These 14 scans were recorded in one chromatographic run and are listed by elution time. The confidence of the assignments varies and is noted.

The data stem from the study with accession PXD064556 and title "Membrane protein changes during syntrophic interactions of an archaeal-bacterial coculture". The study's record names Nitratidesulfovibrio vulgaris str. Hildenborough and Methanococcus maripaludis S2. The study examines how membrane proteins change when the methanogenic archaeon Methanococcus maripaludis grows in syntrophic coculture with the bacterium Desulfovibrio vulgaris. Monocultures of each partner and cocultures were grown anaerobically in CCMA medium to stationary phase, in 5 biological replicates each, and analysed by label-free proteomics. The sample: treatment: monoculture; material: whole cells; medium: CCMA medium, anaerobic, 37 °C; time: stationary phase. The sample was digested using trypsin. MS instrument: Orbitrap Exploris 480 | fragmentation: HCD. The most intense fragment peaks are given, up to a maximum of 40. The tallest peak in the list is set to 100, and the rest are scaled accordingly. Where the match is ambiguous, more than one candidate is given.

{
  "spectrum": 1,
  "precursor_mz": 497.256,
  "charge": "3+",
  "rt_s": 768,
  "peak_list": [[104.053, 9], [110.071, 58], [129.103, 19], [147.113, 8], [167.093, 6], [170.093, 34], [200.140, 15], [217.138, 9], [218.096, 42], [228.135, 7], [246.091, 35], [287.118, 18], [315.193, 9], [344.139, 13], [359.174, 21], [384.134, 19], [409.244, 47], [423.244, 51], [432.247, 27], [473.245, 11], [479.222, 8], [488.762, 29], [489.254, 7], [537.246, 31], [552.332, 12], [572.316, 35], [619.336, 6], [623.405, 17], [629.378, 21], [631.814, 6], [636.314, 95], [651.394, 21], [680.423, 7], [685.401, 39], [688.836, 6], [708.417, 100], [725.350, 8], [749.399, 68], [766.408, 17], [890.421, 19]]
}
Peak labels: {"104.05": "imm. M", "129.10": "y(1)-H2O", "147.11": "y(1)", "200.14": "a(2)", "228.14": "b(2)", "315.19": "y(5)²⁺", "629.38": "y(5)", "631.81": "y(11)²⁺", "688.84": "y(12)²⁺"}
Peptide call: INM(ox)TEANAPAWKK, 0.90
Matched intensity: 10% | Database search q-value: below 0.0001 | Taxon: Methanococcus maripaludis

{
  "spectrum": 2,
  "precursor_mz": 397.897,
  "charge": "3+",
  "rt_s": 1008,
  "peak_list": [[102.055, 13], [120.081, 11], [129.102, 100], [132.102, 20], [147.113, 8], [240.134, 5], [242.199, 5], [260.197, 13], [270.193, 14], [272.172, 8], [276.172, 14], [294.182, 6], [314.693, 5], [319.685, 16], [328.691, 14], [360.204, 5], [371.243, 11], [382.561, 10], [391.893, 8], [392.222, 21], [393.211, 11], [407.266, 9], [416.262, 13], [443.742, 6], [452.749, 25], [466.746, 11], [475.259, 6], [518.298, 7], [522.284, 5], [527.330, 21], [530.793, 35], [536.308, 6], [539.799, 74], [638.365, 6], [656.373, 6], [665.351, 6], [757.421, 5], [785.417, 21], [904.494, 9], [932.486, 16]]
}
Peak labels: {"102.06": "imm. E", "120.08": "imm. F", "132.10": "y(1)", "242.20": "a(2)", "260.20": "y(2)", "270.19": "b(2)", "276.17": "internal FK", "319.69": "b(5)-H2O²⁺", "328.69": "b(5)²⁺", "371.24": "a(3)", "391.89": "precursor-H2O³⁺", "392.22": "precursor-NH3³⁺", "393.21": "b(6)²⁺", "407.27": "y(3)", "466.75": "b(7)²⁺", "518.30": "y(4)-H2O", "522.28": "b(8)-NH3²⁺", "527.33": "b(4)", "530.79": "b(8)²⁺", "536.31": "y(4)", "638.37": "b(5)-H2O", "656.37": "b(5)", "665.35": "y(5)", "757.42": "a(6)", "785.42": "b(6)", "904.49": "a(7)", "932.49": "b(7)"}
Peptide call: RIEKEEFKI, 0.99
Matched intensity: 55% | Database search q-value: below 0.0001 | Taxon: Methanococcus maripaludis

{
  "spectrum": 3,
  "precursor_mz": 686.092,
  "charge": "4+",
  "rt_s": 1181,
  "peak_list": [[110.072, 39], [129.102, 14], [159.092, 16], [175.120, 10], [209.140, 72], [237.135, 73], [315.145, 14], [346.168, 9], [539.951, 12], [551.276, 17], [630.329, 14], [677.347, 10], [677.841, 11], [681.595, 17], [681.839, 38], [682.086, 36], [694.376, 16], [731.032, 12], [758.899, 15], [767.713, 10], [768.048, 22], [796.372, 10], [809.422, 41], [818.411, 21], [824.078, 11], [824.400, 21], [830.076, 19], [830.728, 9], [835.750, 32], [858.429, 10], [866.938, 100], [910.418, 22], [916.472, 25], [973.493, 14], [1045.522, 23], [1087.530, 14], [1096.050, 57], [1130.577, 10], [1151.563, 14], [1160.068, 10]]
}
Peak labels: {"110.07": "imm. H", "159.09": "imm. W", "175.12": "y(1)", "209.14": "a(2)", "237.14": "b(2)", "315.15": "internal WQ", "346.17": "b(6)-H2O²⁺", "539.95": "y(13)³⁺", "551.28": "b(4)", "630.33": "y(10)²⁺", "681.60": "precursor-H2O⁴⁺", "681.84": "precursor-NH3⁴⁺", "682.09": "precursor-NH3⁴⁺ isotope", "694.38": "y(11)²⁺", "731.03": "y(19)³⁺", "758.90": "y(12)²⁺", "796.37": "b(7)", "809.42": "y(13)²⁺", "818.41": "y(6)", "835.75": "y(21)³⁺", "858.43": "y(14)-NH3²⁺", "866.94": "y(14)²⁺", "910.42": "b(8)", "916.47": "y(15)²⁺", "973.49": "y(16)²⁺", "1045.52": "y(18)²⁺", "1087.53": "y(19)-NH3²⁺", "1096.05": "y(19)²⁺", "1151.56": "y(20)-NH3²⁺", "1160.07": "y(20)²⁺"}
Peptide call: HVWQTGSNVDTEKGRLDITHYER, 0.99
Matched intensity: 85% | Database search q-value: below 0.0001 | Taxon: Methanococcus maripaludis

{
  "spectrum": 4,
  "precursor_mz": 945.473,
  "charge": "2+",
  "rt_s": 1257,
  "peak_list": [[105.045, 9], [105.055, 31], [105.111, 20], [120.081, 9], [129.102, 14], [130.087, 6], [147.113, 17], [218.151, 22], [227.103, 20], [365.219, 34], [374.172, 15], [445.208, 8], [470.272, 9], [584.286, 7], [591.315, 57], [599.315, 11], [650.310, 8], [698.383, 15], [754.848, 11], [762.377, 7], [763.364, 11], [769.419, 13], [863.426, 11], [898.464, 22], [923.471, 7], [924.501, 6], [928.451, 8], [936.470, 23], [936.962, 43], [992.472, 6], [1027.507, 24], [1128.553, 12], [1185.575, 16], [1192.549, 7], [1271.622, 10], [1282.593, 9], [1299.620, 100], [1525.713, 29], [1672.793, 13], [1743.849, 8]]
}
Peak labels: {"120.08": "imm. F", "129.10": "y(1)-H2O", "130.09": "y(1)-NH3", "147.11": "y(1)", "218.15": "y(2)", "227.10": "internal PE", "365.22": "y(3)", "374.17": "internal PEF", "445.21": "internal PEFA", "470.27": "b(4)", "584.29": "b(11)-H2O²⁺", "591.32": "y(5)", "599.32": "b(5)", "650.31": "b(12)²⁺", "698.38": "b(6)", "754.85": "b(14)-NH3²⁺", "762.38": "y(7)", "763.36": "b(14)²⁺", "769.42": "b(7)", "863.43": "y(8)", "898.46": "b(8)", "936.47": "precursor-H2O²⁺", "936.96": "precursor-NH3²⁺", "992.47": "y(9)", "1027.51": "b(9)", "1128.55": "b(10)", "1185.58": "b(11)", "1192.55": "y(11)", "1271.62": "a(12)", "1282.59": "b(12)-NH3", "1299.62": "b(12)", "1525.71": "b(14)", "1672.79": "b(15)"}
Peptide call: RAIEEVAEETGNPEFAK, 0.99
Matched intensity: 88% | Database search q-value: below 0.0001 | Taxon: Methanococcus maripaludis

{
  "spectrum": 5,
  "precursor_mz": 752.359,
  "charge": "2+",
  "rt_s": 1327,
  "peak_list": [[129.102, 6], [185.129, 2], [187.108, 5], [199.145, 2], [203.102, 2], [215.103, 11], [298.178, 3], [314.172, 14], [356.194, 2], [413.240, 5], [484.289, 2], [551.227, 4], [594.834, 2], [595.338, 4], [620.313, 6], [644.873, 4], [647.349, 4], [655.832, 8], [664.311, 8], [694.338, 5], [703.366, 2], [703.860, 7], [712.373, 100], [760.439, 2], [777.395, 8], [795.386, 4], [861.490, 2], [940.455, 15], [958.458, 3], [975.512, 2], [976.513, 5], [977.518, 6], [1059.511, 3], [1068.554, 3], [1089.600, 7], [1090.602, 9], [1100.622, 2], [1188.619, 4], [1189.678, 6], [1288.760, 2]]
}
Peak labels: {"129.10": "y(1)-H2O", "203.10": "b(2)", "298.18": "b(3)-H2O", "694.34": "y(6)", "795.39": "y(7)", "940.46": "y(8)-H2O", "958.46": "y(8)", "1059.51": "y(9)"}
Peptide call: TTLETYTPEYASK, 0.90
Matched intensity: 14% | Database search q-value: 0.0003 | Taxon: Methanococcus maripaludis

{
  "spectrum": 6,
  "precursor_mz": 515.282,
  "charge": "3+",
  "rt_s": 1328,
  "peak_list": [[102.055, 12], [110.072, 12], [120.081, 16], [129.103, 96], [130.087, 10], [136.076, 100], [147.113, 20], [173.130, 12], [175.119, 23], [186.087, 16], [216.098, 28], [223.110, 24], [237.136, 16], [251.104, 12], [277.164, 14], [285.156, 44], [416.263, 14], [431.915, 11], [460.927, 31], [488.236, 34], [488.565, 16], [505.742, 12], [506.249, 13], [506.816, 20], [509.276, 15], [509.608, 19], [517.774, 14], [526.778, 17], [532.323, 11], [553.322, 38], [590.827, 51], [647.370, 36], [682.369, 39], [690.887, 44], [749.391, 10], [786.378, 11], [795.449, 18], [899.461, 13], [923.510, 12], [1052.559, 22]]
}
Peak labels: {"102.06": "imm. E", "110.07": "imm. H", "136.08": "imm. Y", "175.12": "y(1)", "223.11": "a(2)", "251.10": "b(2)", "277.16": "y(4)²⁺", "416.26": "y(3)", "431.92": "y(10)³⁺", "460.93": "y(11)³⁺", "509.28": "precursor-H2O³⁺", "509.61": "precursor-NH3³⁺", "517.77": "y(8)-H2O²⁺", "526.78": "y(8)²⁺", "553.32": "y(4)", "590.83": "y(9)²⁺", "647.37": "y(10)²⁺", "682.37": "y(5)", "690.89": "y(11)²⁺", "749.39": "b(6)", "795.45": "y(6)", "923.51": "y(7)", "1052.56": "y(8)"}
Peptide call: YSLKEQIEHQIR, 0.99
Matched intensity: 60% | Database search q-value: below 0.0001 | Taxon: Methanococcus maripaludis

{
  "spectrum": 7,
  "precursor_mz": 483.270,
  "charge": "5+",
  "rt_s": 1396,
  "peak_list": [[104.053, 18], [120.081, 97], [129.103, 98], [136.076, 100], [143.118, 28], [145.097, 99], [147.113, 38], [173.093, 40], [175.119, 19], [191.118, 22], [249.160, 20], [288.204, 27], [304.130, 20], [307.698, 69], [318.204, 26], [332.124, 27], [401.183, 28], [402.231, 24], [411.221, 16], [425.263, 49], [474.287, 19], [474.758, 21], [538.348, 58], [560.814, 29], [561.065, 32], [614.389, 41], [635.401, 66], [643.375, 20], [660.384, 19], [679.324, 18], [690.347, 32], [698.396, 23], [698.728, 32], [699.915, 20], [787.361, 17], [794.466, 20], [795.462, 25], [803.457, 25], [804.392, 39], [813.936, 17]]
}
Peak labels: {"120.08": "imm. F", "129.10": "y(1)-H2O", "145.10": "a(2)", "147.11": "y(1)", "173.09": "b(2)", "307.70": "y(5)²⁺", "614.39": "y(5)", "643.38": "y(11)²⁺", "660.38": "y(17)³⁺", "698.40": "y(18)³⁺", "698.73": "y(18)³⁺ isotope", "699.92": "y(12)²⁺"}
Peptide call: TAFNSDKHIISLKLDDPELKK, 0.90
Matched intensity: 41% | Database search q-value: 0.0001 | Taxon: Methanococcus maripaludis

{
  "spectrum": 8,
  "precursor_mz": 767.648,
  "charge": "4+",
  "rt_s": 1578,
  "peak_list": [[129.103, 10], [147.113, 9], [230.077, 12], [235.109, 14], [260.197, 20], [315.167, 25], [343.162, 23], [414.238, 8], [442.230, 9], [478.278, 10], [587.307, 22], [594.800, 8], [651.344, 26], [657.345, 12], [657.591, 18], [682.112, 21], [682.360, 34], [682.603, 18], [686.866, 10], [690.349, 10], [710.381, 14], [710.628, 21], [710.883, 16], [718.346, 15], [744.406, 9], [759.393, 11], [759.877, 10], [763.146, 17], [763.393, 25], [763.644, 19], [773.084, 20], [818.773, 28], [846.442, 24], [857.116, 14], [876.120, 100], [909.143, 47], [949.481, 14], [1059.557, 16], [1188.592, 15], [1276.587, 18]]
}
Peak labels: {"230.08": "b(3)", "315.17": "a(4)", "343.16": "b(4)", "414.24": "a(5)", "442.23": "b(5)", "478.28": "y(8)²⁺", "710.38": "y(25)⁴⁺", "710.63": "y(25)⁴⁺ isotope", "710.88": "y(25)⁴⁺ 2nd isotope", "763.15": "precursor-H2O⁴⁺", "763.39": "precursor-NH3⁴⁺", "763.64": "precursor-NH3⁴⁺ isotope", "773.08": "y(20)³⁺", "818.77": "y(21)³⁺", "857.12": "y(22)³⁺", "876.12": "y(23)³⁺", "909.14": "y(24)³⁺"}
Peptide call: GGDIVGDHSVIFTTEGERLELSHRVTSR, 0.50 / GGDIVGDHTVIFTTDGERLELSHRVTSR, 0.40
Likely also present: YAIENVKMPDDLK, 2+, precursor 768.40. Ions: y(1) 147.11, b(2) 235.11, y(2) 260.20, y(5) 587.31, b(6) 690.35, y(6) 718.35, y(7) 846.44, b(8) 949.48, y(9) 1059.56, y(10) 1188.59, b(11) 1276.59

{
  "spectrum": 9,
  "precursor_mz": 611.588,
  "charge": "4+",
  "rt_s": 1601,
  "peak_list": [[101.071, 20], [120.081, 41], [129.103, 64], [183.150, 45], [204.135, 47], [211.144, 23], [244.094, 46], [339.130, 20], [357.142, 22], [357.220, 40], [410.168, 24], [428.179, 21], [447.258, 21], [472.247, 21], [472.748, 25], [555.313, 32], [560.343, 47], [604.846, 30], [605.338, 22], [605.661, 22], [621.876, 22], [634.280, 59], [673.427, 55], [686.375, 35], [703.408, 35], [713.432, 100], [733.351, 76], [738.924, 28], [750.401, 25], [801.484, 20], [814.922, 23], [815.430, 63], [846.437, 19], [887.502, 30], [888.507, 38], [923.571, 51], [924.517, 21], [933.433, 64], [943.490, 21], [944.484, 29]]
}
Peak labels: {"101.07": "imm. Q", "244.09": "b(2)", "357.22": "y(6)²⁺", "713.43": "y(6)", "923.57": "y(8)"}
Peptide call: DQVGKPLDAPVDVGEPIPEAKLR, 0.60

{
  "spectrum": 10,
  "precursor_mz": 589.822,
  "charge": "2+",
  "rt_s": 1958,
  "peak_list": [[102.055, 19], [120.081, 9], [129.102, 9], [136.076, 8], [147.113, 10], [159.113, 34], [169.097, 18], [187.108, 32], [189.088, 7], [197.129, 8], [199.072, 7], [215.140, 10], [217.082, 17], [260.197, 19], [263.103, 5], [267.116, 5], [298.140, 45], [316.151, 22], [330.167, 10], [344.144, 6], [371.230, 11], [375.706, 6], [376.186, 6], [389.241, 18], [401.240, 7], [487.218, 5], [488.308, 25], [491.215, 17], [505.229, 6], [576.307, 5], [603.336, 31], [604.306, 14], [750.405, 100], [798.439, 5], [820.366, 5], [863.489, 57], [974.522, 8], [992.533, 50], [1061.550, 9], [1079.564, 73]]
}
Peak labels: {"102.06": "imm. E", "120.08": "imm. F", "129.10": "y(1)-H2O", "147.11": "y(1)", "159.11": "a(2)", "169.10": "b(2)-H2O", "187.11": "b(2)", "189.09": "internal SE-CO", "199.07": "internal SE-H2O", "217.08": "internal SE", "260.20": "y(2)", "263.10": "internal FD", "298.14": "b(3)-H2O", "316.15": "b(3)", "330.17": "internal SEI", "344.14": "internal DVE", "371.23": "y(3)-H2O", "375.71": "y(6)²⁺", "376.19": "internal IFD", "389.24": "y(3)", "488.31": "y(4)", "491.22": "internal FDVE", "505.23": "internal EIFD", "576.31": "b(5)", "603.34": "y(5)", "750.41": "y(6)", "863.49": "y(7)", "974.52": "y(8)-H2O", "992.53": "y(8)", "1061.55": "y(9)-H2O", "1079.56": "y(9)"}
Peptide call: VSEIFDVELK, 0.99
Matched intensity: 91% | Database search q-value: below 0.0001 | Taxon: Methanococcus maripaludis

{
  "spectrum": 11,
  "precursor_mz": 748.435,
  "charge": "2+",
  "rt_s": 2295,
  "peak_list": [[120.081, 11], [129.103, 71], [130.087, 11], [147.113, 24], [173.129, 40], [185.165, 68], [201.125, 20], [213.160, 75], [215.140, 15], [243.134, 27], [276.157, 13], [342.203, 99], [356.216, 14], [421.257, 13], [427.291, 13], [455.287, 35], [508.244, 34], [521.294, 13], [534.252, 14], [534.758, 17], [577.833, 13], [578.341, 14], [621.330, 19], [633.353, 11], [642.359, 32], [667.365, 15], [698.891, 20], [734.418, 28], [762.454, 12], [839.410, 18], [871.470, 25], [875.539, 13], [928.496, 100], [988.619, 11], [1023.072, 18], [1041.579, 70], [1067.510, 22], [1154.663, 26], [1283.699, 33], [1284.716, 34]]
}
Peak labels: {"129.10": "y(1)-H2O", "130.09": "y(1)-NH3", "147.11": "y(1)", "185.17": "a(2)", "213.16": "b(2)", "215.14": "internal IT", "243.13": "internal LE", "276.16": "y(2)", "342.20": "b(3)", "356.22": "internal LEI", "421.26": "internal IIGH", "427.29": "a(4)", "455.29": "b(4)", "508.24": "y(4)", "521.29": "y(9)²⁺", "577.83": "y(10)²⁺", "621.33": "y(5)", "633.35": "y(11)-H2O²⁺", "642.36": "y(11)²⁺", "734.42": "y(6)", "762.45": "b(7)", "871.47": "y(7)", "875.54": "b(8)", "928.50": "y(8)", "988.62": "b(9)", "1041.58": "y(9)", "1154.66": "y(10)", "1283.70": "y(11)"}
Peptide call: VLEIIGHLITMEK, 0.99
Matched intensity: 79% | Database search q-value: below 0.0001 | Taxon: Methanococcus maripaludis

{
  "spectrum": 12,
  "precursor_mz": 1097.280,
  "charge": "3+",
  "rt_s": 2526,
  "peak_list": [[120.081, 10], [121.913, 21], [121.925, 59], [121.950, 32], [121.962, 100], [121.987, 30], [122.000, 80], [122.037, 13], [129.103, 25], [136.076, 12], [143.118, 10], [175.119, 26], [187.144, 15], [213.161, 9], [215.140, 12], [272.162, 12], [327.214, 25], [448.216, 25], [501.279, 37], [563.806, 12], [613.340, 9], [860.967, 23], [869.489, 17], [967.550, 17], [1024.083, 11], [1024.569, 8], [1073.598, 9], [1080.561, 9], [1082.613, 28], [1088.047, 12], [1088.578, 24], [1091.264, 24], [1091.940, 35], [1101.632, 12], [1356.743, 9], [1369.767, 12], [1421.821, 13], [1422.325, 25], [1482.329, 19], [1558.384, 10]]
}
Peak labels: {"120.08": "imm. F", "143.12": "a(2)", "175.12": "y(1)", "327.21": "b(3)", "448.22": "y(4)", "563.81": "b(10)-H2O²⁺", "613.34": "b(11)-H2O²⁺", "860.97": "y(16)-NH3²⁺", "869.49": "y(16)²⁺", "967.55": "y(18)²⁺", "1024.08": "y(19)²⁺", "1073.60": "y(20)²⁺", "1088.58": "y(10)", "1091.26": "precursor-H2O³⁺", "1101.63": "b(20)²⁺", "1421.82": "b(26)²⁺", "1422.33": "b(26)²⁺ isotope", "1482.33": "y(27)²⁺", "1558.38": "b(29)²⁺"}
Peptide call: VARPEFMVLTVLPVPPVTVRPSITLESGER, 0.90
Matched intensity: 36% | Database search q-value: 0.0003 | Taxon: Methanococcus maripaludis

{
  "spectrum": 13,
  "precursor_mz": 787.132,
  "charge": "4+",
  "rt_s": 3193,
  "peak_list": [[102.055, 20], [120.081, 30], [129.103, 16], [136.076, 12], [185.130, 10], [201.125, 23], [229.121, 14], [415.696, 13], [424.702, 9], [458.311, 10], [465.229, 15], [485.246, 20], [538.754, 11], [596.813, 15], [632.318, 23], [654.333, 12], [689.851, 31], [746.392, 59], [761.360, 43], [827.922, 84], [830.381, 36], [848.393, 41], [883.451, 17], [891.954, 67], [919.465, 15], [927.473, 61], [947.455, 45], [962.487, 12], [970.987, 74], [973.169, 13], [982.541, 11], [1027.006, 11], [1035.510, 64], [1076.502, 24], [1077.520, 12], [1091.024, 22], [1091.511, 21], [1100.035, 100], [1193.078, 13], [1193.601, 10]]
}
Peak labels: {"102.06": "imm. E", "120.08": "imm. F", "136.08": "imm. Y", "185.13": "internal IA", "201.13": "internal VE-CO", "229.12": "internal VE", "415.70": "b(7)-H2O²⁺", "424.70": "b(7)²⁺", "458.31": "y(4)", "465.23": "b(8)-H2O²⁺", "485.25": "b(4)", "538.75": "b(9)²⁺", "596.81": "y(9)²⁺", "632.32": "b(5)", "654.33": "y(10)²⁺", "689.85": "y(11)²⁺", "746.39": "y(12)²⁺", "761.36": "b(6)", "827.92": "y(13)²⁺", "830.38": "b(7)-H2O", "848.39": "b(7)", "883.45": "y(14)-NH3²⁺", "891.95": "y(14)²⁺", "919.47": "a(8)", "927.47": "y(15)²⁺", "947.46": "b(8)", "962.49": "y(16)-NH3²⁺", "970.99": "y(16)²⁺", "1027.01": "y(17)-NH3²⁺", "1035.51": "y(17)²⁺", "1076.50": "b(9)", "1091.02": "y(18)-H2O²⁺", "1091.51": "y(18)-NH3²⁺", "1100.04": "y(18)²⁺", "1193.08": "y(20)²⁺"}
Peptide call: DRNVFESVEESAQYIADRDYNWLIGR, 0.99
Matched intensity: 95% | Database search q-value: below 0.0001 | Taxon: Methanococcus maripaludis

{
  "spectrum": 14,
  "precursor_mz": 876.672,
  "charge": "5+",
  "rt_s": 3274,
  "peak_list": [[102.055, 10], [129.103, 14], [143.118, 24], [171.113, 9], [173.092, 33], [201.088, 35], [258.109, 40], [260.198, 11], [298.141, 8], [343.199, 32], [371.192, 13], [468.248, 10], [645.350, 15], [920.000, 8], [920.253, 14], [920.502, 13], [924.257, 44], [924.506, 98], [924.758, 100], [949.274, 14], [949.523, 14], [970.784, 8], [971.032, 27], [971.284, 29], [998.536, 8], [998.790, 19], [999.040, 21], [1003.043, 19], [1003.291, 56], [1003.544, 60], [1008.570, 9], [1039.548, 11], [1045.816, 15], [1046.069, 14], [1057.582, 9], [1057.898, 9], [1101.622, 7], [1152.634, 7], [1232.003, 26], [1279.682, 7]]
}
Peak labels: {"102.06": "imm. E", "129.10": "y(1)-H2O", "173.09": "a(2)", "201.09": "b(2)", "258.11": "b(3)", "260.20": "y(2)", "343.20": "a(4)", "371.19": "b(4)", "645.35": "y(10)²⁺", "1039.55": "y(8)", "1152.63": "y(9)", "1232.00": "y(33)³⁺", "1279.68": "y(22)²⁺"}
Peptide call: AEGIESVPANLKAALDELENNSVLKDALGKHIFENFIEIK, 0.90
Matched intensity: 28% | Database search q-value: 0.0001 | Taxon: Methanococcus maripaludis